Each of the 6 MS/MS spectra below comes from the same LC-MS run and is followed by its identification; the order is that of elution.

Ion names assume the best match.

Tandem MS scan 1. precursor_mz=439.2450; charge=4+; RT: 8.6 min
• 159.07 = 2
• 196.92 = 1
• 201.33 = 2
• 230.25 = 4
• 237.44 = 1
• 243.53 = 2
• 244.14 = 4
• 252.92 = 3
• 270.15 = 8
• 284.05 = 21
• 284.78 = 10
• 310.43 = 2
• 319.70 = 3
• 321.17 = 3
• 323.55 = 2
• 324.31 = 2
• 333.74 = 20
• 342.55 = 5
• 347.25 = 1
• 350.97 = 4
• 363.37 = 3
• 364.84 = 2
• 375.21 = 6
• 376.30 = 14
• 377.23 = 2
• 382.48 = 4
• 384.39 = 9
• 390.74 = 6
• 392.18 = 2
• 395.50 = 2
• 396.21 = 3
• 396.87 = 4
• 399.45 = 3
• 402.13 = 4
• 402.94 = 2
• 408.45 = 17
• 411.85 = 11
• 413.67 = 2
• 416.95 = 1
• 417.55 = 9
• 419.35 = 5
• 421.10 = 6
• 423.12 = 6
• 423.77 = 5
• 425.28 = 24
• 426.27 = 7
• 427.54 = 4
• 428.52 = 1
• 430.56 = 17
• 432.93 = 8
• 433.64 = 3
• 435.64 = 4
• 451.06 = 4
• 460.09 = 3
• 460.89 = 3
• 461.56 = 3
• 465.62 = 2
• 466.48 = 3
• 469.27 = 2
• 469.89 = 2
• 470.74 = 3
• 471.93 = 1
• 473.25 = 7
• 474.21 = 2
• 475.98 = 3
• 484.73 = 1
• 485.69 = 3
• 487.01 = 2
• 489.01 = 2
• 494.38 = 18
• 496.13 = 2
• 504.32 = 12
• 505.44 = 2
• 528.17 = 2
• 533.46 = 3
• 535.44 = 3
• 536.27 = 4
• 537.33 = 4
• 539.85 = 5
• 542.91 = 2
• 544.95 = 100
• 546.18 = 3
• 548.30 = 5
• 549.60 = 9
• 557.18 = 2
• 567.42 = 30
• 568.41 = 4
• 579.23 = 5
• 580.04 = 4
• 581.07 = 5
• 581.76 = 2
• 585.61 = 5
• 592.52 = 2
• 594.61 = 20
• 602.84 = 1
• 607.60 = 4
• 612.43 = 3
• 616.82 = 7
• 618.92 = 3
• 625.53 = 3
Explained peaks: 376.30 = y1 +K[+229.1629] | 504.32 = y2 +Q | 408.45 = y5^2 +SSH | 494.38 = y7^2 +GD | 544.95 = y8^2 +T | 594.61 = y9^2 +V | 430.56 = b2 +[+229.1629]-LS | 567.42 = b3 +H | 333.74 = b4^2 +V | 384.39 = b5^2 +T | 377.23 = y1 isotope | 505.44 = y2 isotope | 568.41 = b3 isotope
Peptide candidates: {"[+229.1629]-LSHVTGDSSHQK[+229.1629]": "99%"}

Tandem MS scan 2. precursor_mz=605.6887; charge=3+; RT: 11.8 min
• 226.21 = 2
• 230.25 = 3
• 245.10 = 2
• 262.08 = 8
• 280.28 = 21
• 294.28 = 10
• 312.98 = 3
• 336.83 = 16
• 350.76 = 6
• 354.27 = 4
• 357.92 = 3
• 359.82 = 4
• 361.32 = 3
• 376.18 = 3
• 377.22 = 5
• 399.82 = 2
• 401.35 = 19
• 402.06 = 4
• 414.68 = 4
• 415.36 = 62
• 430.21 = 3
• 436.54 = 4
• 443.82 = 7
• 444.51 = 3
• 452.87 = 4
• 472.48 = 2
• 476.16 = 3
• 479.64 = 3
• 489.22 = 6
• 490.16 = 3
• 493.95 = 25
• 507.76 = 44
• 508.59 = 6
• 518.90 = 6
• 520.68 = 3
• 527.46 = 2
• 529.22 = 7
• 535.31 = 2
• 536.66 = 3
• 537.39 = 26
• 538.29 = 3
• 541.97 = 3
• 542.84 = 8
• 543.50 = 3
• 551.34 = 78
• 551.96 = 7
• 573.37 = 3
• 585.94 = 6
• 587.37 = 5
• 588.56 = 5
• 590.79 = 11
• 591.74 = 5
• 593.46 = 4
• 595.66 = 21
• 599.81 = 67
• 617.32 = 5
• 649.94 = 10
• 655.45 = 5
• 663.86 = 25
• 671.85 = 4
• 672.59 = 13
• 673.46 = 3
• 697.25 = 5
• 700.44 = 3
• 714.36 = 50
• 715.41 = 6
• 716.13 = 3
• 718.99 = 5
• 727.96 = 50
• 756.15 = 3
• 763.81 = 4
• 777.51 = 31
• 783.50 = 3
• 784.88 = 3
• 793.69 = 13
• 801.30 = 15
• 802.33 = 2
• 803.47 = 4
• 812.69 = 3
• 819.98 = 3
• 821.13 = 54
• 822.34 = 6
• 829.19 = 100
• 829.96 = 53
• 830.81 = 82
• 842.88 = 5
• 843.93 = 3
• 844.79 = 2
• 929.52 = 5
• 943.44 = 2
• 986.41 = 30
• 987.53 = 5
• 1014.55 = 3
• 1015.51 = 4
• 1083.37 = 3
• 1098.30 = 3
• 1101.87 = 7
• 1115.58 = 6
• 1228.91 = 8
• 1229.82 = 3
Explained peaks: 262.08 = y2 +SR | 489.22 = y4 +QV | 617.32 = y5 +Q | 714.36 = y6 +P | 801.30 = y7 +S | 401.35 = y7^2 | 986.41 = y9 +GQ | 493.95 = y9^2 | 587.37 = b1 +[+229.1629]-K[+229.1629] | 294.28 = b1^2 | 700.44 = b2 +L | 415.36 = b3^2 +E | 1014.55 = b5 +GQ | 507.76 = b5^2 | 551.34 = b6^2 +S | 663.86 = b8^2 +PQ | 727.96 = b9^2 +Q | 777.51 = b10^2 +V | 821.13 = b11^2 +S | 590.79 = b7-H2O^2 | 672.59 = a2 | 715.41 = y6 isotope | 802.33 = y7 isotope | 987.53 = y9 isotope
Peptide candidates: {"[+229.1629]-K[+229.1629]LEGQSPQQVSR": "99%"}

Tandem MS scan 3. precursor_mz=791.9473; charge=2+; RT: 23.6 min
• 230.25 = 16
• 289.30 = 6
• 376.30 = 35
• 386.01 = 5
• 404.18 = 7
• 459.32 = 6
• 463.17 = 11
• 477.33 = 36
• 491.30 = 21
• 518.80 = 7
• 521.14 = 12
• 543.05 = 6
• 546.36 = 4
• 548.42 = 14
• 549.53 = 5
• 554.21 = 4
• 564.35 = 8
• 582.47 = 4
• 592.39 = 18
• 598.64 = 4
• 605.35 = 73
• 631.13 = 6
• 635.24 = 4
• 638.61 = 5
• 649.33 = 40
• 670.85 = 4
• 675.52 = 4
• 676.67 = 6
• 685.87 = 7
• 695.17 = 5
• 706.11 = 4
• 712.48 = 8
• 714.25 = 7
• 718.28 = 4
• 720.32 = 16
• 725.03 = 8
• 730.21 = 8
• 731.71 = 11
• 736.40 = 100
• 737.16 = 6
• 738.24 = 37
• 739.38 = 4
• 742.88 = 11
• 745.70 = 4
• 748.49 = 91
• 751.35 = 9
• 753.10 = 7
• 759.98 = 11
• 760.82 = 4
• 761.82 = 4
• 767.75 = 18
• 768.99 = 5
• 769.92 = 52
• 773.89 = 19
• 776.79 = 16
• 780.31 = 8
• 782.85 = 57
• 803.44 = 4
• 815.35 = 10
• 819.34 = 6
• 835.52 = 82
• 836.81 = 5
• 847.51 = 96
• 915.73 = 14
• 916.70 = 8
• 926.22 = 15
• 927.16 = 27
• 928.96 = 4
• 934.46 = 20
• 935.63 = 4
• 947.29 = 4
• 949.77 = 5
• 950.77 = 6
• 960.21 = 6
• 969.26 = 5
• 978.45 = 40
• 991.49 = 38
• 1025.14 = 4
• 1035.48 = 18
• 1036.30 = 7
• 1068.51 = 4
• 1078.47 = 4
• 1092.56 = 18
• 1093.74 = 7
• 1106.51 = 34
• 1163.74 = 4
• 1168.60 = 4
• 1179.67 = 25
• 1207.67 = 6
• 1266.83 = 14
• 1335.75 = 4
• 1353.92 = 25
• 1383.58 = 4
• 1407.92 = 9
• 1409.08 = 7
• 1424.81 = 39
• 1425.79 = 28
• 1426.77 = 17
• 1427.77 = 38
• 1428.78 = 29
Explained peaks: 477.33 = y2 +TK[+229.1629] | 548.42 = y3 +A | 605.35 = y4 +G | 736.40 = y5 +M | 835.52 = y6 +V | 934.46 = y7 +V | 991.49 = y8 +G | 1092.56 = y9 +T | 1179.67 = y10 +S | 1266.83 = y11 +S | 404.18 = b2 +[+229.1629]-SS | 491.30 = b3 +S | 592.39 = b4 +T | 649.33 = b5 +G | 748.49 = b6 +V | 847.51 = b7 +V | 978.45 = b8 +M | 1035.48 = b9 +G | 1106.51 = b10 +A | 1207.67 = b11 +T | 459.32 = y2-H2O | 289.30 = a1 | 463.17 = a3 | 564.35 = a4 | 376.30 = y1 or a2 | 782.85 = prec-H2O^2 | 549.53 = y3 isotope | 935.63 = y7 isotope | 1036.30 = b9 isotope | 1093.74 = y9 isotope
Peptide candidates: {"[+229.1629]-SSSTGVVMGATK[+229.1629]": "99%"}

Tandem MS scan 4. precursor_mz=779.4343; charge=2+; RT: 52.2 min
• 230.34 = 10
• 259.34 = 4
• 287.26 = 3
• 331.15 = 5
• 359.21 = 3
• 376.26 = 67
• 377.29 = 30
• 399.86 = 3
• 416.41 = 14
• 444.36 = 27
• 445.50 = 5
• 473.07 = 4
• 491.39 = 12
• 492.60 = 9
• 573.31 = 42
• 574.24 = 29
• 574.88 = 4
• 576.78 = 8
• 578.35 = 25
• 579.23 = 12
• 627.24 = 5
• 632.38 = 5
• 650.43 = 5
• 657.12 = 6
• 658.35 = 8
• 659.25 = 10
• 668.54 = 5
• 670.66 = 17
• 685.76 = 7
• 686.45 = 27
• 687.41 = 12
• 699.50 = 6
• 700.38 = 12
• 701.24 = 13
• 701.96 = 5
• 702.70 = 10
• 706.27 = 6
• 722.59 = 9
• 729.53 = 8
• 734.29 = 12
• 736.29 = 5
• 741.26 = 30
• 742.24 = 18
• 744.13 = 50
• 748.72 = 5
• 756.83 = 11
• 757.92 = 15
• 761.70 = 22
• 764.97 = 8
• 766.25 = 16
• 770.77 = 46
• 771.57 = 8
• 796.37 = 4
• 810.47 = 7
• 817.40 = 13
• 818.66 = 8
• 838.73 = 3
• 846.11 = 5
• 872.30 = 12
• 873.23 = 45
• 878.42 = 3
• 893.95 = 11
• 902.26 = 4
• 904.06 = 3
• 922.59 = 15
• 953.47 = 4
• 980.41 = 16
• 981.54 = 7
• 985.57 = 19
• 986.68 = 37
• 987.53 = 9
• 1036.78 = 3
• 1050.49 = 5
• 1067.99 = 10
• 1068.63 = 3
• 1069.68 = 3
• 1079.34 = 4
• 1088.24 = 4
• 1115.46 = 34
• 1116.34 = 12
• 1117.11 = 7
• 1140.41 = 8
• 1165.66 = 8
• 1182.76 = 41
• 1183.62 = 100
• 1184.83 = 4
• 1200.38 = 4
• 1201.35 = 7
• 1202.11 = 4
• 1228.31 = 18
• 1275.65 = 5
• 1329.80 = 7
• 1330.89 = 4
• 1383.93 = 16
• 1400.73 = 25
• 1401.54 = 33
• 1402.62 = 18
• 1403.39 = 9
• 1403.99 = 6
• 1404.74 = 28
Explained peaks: 376.26 = y1 +K[+229.1629] | 491.39 = y2 +D | 578.35 = y3 +S | 741.26 = y4 +Y | 985.57 = y6 +LM | 331.15 = b1 +[+229.1629]-T | 444.36 = b2 +I | 573.31 = b3 +E | 686.45 = b4 +L | 817.40 = b5 +M | 980.41 = b6 +Y | 1182.76 = b8 +SD | 359.21 = y1-NH3 | 668.54 = b4-H2O | 416.41 = a2 | 770.77 = prec-H2O^2 | 445.50 = b2 isotope | 579.23 = y3 isotope | 687.41 = b4 isotope | 742.24 = y4 isotope | 981.54 = b6 isotope
Peptide candidates: {"[+229.1629]-TIELMYSDK[+229.1629]": "99%"}

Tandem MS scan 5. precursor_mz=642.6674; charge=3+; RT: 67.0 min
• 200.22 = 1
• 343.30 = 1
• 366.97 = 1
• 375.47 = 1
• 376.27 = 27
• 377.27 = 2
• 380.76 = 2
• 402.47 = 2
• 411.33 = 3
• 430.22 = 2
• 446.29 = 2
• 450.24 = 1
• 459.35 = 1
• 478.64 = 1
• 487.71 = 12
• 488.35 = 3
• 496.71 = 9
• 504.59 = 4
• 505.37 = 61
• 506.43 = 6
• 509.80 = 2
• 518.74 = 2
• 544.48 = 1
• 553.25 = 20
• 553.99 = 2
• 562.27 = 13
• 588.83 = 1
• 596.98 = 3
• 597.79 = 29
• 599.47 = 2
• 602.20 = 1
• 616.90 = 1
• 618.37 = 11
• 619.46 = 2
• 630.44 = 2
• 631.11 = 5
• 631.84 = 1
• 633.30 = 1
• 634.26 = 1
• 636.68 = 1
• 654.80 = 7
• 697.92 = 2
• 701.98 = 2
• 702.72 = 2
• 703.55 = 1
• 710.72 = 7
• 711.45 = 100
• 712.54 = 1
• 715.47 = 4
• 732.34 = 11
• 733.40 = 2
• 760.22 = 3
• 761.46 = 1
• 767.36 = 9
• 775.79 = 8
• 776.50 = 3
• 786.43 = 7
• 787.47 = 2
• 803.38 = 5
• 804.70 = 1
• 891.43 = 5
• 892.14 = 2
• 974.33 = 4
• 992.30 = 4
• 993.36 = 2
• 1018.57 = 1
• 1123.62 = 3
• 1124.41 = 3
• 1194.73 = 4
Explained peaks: 376.27 = y1 +K[+229.1629] | 505.37 = y2 +E | 618.37 = y3 +L | 732.34 = y4 +N | 803.38 = y5 +A | 402.47 = y5^2 | 760.22 = b4 | 891.43 = b5 +M | 992.30 = b6 +T | 496.71 = b6^2 | 1123.62 = b7 +M | 562.27 = b7^2 | 1194.73 = b8 +A | 597.79 = b8^2 | 654.80 = b9^2 +N | 711.45 = b10^2 +L | 715.47 = y4-NH3 | 786.43 = y5-NH3 | 487.71 = b6-H2O^2 | 553.25 = b7-H2O^2 | 377.27 = y1 isotope | 506.43 = y2 isotope | 619.46 = y3 isotope | 733.40 = y4 isotope | 787.47 = y5-NH3 isotope | 993.36 = b6 isotope
Peptide candidates: {"[+229.1629]-EQSWMTMANLEK[+229.1629]": "99%"}

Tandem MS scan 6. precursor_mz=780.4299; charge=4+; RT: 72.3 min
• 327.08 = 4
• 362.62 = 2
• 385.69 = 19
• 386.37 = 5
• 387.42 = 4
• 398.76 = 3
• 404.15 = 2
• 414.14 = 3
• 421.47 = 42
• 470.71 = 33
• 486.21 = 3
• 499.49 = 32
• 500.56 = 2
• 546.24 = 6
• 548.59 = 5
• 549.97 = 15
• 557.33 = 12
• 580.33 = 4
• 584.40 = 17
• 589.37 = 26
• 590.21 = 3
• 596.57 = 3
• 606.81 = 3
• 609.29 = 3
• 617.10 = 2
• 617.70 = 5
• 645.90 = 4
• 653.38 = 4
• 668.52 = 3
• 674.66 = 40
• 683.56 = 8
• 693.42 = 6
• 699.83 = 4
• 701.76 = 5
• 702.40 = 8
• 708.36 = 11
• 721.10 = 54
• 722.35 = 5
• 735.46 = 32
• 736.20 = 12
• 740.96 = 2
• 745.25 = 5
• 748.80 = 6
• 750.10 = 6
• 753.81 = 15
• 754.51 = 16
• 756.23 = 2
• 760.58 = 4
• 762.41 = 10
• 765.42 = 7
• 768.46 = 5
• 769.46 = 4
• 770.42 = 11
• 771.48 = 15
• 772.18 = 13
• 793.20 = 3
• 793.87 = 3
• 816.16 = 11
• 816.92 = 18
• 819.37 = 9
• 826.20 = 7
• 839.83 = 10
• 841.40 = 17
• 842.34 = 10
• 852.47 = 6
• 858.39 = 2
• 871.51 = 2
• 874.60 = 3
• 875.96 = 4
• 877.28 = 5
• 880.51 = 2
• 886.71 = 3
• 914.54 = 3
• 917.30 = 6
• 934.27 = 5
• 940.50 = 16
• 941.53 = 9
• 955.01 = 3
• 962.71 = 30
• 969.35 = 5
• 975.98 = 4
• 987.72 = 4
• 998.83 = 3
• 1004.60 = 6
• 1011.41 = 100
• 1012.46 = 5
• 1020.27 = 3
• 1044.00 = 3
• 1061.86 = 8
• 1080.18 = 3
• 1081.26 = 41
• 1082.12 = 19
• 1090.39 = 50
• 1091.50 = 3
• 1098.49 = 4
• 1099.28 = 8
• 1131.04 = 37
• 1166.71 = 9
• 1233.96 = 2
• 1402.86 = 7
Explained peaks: 546.24 = y6 | 735.46 = y15^2 | 962.71 = y20^2 | 1011.41 = y21^2 +P | 674.66 = y21^3 | 1061.86 = y22^2 +T | 708.36 = y22^3 | 1090.39 = y23^2 +G | 414.14 = b2 +[+229.1629]-AL | 584.40 = b4 +AV | 770.42 = b5 +W | 385.69 = b5^2 | 841.40 = b6 +A | 421.47 = b6^2 | 940.50 = b7 +V | 470.71 = b7^2 | 499.49 = b8^2 +G | 549.97 = b9^2 +T | 842.34 = b6 isotope | 941.53 = b7 isotope
Peptide candidates: {"[+229.1629]-ALAVWAVGTPGGPQDTRPGLTAQVVSAGGR": "90%"}

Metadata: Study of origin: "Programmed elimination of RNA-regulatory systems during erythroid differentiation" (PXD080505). The study's record names Homo sapiens and Mus musculus. Sample conditions: material: sorted blood reticulocytes; method: TMT multiplexed, SPS-MS3 with FAIMS; fraction: BPRP fraction 08. Digestion was done with trypsin. The fragmentation method was CID. Fragment m/z values are accurate only to about 0.5.